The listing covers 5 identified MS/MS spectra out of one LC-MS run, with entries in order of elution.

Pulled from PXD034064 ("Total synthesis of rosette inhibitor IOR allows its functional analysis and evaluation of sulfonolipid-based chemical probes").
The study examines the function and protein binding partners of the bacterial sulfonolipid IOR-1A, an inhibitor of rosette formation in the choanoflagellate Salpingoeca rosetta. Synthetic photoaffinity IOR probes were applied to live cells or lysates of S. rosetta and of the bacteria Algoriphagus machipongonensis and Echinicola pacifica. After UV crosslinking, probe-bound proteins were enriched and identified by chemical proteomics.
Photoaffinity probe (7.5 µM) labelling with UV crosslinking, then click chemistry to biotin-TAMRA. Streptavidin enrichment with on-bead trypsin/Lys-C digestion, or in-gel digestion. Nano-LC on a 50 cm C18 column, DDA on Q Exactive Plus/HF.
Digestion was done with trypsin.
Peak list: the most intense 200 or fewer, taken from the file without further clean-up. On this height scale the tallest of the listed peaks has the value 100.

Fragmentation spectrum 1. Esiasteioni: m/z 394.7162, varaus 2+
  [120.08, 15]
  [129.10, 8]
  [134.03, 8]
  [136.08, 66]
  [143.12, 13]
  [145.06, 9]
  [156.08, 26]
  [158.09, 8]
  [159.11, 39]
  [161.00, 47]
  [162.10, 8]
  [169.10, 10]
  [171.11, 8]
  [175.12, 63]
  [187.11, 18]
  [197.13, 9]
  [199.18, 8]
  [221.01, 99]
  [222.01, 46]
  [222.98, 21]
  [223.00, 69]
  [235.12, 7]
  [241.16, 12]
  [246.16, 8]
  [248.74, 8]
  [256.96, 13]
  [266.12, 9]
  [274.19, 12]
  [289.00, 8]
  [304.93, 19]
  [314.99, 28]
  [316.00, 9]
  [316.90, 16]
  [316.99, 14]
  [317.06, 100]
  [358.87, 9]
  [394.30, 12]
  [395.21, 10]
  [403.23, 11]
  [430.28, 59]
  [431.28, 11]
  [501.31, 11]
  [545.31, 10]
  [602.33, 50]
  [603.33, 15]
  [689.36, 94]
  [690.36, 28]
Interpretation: VSGDALAR (0.99)
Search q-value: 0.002; Order not shown by the fragments: A5-L6
Identified fragments: y(7) = 689.36, y(1) = 175.12, y(4) = 430.28, y(6) = 602.33, a(2) = 159.11, y(7) 13C = 690.36, b(2) = 187.11, y(6) 13C = 603.33, y(4) 13C = 431.28, y(5) = 545.31, b(2)-H2O = 169.10, y(2) = 246.16, y(1)-NH3 = 158.09

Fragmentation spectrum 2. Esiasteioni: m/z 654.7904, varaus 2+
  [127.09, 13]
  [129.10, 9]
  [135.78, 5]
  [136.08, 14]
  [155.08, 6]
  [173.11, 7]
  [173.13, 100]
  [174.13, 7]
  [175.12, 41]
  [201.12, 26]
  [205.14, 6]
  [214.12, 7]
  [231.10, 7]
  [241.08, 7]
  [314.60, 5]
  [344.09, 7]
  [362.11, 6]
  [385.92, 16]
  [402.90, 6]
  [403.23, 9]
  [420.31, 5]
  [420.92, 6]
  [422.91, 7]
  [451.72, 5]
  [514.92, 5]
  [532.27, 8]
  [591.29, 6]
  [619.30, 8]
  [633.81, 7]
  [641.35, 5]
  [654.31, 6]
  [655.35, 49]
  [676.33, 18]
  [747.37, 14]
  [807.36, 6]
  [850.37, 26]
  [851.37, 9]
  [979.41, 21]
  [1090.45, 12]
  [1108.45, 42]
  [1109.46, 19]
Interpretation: TVEECAGSEVER (0.90)
Identified fragments: a(2) = 173.13, y(10) = 1108.45, y(1) = 175.12, b(2) = 201.12, y(8) = 850.37, y(9) = 979.41, y(10) 13C = 1109.46, y(6) = 676.33, y(7) = 747.37, y(10)-H2O = 1090.45, y(3) = 403.23, y(8) 13C = 851.37, y(5) = 619.30, y(4) = 532.27, a(2) 13C = 174.13

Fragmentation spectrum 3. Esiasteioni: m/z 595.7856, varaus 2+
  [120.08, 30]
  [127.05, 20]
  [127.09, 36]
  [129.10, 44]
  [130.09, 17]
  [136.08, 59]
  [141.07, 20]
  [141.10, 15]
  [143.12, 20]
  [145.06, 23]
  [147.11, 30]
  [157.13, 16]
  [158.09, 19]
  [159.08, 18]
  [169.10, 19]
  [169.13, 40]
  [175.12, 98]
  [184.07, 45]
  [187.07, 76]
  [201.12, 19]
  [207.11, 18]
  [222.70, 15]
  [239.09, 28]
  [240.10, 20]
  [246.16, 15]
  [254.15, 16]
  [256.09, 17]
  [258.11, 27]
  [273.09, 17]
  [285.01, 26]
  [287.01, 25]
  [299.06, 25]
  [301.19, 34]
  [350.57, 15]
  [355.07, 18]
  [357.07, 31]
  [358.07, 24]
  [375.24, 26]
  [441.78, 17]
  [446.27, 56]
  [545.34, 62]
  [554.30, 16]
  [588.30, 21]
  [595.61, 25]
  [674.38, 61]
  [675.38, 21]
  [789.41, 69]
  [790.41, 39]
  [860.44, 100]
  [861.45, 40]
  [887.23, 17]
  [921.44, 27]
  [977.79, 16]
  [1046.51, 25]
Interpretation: GSGEADEVASLR (0.99)
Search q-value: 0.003; Order not shown by the fragments: G1-S2, G3-E4, S10-L11
Identified fragments: y(8) = 860.44, y(1) = 175.12, int(GE) = 187.07, y(7) = 789.41, y(5) = 545.34, y(6) = 674.38, y(4) = 446.27, b(3)-H2O = 184.07, y(8) 13C = 861.45, y(7) 13C = 790.41, int(GEA) = 258.11, y(3) = 375.24, y(10) = 1046.51, b(2) = 145.06, y(6) 13C = 675.38, b(2)-H2O = 127.05, int(AS-H2O) = 141.07, int(SL) = 201.12, y(1)-NH3 = 158.09, int(AS) = 159.08

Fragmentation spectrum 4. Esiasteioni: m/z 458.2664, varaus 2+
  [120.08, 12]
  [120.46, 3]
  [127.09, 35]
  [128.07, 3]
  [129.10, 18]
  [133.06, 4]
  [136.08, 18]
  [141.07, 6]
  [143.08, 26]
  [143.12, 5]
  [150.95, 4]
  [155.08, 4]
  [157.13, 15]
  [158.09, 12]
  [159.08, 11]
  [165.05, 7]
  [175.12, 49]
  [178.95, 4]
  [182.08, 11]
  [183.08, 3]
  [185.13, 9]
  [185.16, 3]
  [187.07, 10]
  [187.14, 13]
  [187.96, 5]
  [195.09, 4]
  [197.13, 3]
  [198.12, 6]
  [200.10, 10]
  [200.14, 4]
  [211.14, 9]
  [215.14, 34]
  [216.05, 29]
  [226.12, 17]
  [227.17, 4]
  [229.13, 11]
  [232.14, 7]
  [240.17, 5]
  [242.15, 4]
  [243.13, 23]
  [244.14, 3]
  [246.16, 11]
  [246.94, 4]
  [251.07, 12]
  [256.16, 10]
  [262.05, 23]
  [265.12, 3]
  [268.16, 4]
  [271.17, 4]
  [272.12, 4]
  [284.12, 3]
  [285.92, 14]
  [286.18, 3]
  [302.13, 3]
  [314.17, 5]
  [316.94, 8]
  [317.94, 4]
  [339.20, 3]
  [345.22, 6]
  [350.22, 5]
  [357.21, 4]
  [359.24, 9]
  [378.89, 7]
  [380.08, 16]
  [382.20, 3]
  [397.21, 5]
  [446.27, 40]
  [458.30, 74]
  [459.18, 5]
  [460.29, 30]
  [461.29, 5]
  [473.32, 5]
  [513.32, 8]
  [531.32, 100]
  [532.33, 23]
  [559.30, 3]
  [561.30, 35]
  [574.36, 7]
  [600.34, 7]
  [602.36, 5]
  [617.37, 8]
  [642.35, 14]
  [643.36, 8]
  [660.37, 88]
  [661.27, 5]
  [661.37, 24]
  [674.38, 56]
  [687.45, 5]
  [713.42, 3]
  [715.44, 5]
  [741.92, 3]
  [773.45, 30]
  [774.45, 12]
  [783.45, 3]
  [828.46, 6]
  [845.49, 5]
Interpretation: AALEATIAR (0.99)
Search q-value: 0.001; Order not shown by the fragments: none
Identified fragments: y(5) = 531.32, y(6) = 660.37, y(1) = 175.12, y(4) = 460.29, y(7) = 773.45, b(2) = 143.08, y(6) 13C = 661.37, y(5) 13C = 532.33, y(6)-H2O = 642.35, y(7) 13C = 774.45, y(1)-NH3 = 158.09, y(2) = 246.16, y(2)-NH3 = 229.13, b(3) = 256.16, y(3) = 359.24, y(6)-H2O 13C = 643.36, y(5)-H2O = 513.32, int(ALE) = 314.17, y(4) 13C = 461.29, int(ATI-H2O) = 268.16, int(ATIA) = 357.21, int(EAT) = 302.13, int(EAT-H2O) = 284.12, int(ATI) = 286.18

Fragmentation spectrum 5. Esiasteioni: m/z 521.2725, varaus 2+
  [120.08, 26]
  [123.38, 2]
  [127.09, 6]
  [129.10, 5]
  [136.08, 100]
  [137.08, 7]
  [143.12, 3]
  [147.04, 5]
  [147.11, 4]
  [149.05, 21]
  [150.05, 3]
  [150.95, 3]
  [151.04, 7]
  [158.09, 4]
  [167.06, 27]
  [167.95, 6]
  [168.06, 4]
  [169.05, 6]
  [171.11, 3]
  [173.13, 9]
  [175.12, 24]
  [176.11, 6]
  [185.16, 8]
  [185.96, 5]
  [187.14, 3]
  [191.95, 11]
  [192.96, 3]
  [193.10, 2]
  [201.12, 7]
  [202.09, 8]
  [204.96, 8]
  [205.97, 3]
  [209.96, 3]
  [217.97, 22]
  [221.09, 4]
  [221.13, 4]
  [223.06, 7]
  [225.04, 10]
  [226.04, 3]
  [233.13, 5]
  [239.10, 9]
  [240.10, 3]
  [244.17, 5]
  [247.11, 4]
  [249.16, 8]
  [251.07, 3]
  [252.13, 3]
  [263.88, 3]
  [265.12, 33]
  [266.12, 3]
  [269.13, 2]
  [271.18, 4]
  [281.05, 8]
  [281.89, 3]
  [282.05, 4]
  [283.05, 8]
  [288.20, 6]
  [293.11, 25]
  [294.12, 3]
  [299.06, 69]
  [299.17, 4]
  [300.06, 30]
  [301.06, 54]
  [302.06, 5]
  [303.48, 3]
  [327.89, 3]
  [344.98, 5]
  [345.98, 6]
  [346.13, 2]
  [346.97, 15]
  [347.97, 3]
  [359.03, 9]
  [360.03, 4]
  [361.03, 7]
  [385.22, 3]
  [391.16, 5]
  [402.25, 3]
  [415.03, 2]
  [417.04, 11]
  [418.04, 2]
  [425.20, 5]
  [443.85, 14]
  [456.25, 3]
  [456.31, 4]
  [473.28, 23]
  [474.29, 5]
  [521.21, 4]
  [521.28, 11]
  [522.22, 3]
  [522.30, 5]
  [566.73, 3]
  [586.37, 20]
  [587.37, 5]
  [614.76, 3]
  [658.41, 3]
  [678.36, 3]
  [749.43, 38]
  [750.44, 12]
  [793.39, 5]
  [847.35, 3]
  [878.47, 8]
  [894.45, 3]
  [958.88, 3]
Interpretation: YEYIANLR (0.99)
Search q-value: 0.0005; Order not shown by the fragments: none
Identified fragments: imm. Y = 136.08, y(6) = 749.43, a(2) = 265.12, b(2) = 293.11, y(1) = 175.12, y(4) = 473.28, y(5) = 586.37, y(6) 13C = 750.44, y(7) = 878.47, imm. Y 13C = 137.08, y(2) = 288.20, y(5) 13C = 587.37, y(4) 13C = 474.29, y(2)-NH3 = 271.18, y(1)-NH3 = 158.09, int(IAN) = 299.17, y(4)-NH3 = 456.25, a(2) 13C = 266.12, b(2) 13C = 294.12, y(3) = 402.25, y(3)-NH3 = 385.22